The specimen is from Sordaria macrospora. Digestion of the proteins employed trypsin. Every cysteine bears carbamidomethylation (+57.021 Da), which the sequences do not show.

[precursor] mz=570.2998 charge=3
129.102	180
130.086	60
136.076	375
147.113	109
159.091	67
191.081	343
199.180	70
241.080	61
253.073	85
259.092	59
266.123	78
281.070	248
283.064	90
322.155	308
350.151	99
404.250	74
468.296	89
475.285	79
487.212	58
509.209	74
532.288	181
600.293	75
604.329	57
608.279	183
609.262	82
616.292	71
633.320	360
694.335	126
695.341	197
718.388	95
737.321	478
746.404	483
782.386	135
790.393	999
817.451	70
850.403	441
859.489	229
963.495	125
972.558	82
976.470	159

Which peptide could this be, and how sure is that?
GAHQDVELLLNDKEK
P(correct): 99%

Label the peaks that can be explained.
y1-H2O at 129.102, y1-NH3 at 130.086, y1 at 147.113, b3 at 266.123, y3 at 404.250, NDKE internal at 487.212, b5 at 509.209, b6 at 608.279, y5-NH3 at 616.292, y5 at 633.320, b7 at 737.321, y6 at 746.404, b8 at 850.403, y7 at 859.489, b9 at 963.495

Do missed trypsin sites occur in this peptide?
Yes; the enzyme missed 1, after K13.